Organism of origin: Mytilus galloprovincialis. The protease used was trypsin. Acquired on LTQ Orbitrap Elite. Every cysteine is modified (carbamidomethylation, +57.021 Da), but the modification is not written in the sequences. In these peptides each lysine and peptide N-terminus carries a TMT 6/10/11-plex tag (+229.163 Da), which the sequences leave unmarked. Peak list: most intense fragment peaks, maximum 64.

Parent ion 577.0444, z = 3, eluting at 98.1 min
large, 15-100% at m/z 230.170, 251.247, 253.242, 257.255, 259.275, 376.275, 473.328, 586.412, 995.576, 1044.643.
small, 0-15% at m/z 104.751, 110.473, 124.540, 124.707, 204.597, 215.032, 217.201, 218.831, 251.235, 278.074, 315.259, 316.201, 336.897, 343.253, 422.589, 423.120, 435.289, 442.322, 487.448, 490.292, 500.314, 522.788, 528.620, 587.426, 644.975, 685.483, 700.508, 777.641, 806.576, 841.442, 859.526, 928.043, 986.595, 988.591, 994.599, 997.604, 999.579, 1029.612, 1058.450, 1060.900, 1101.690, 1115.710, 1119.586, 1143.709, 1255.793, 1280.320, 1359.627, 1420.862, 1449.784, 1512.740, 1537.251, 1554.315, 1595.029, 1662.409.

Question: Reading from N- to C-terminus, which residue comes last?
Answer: It is lysine (K).

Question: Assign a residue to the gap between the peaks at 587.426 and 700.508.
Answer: The gap comes to 113.082. The residue that fits is leucine or isoleucine (L/I), residue mass 113.084.

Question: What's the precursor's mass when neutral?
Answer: 1728.111 Da, where the mass equals 3 times (m/z − 1.00728).

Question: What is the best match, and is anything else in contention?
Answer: KLNTEVLPK, confident

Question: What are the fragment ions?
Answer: cleaved tag (230.170), y1 (376.275), y2 (473.328), y3 (586.412), b1 (587.426), y4 (685.483), b2 (700.508), y7 (1029.612), b5 (1044.643), a6 (1115.710), b6 (1143.709)

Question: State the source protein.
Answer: Prostaglandin-H2 D-isomerase / glutathione transferase (MGAL_10B084546, A0A8B6DUI6), residues 122 to 130.

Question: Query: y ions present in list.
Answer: y1, y2, y3, y4 and y7.

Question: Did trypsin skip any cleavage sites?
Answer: Missed cleavages: 1; C-terminal to K1.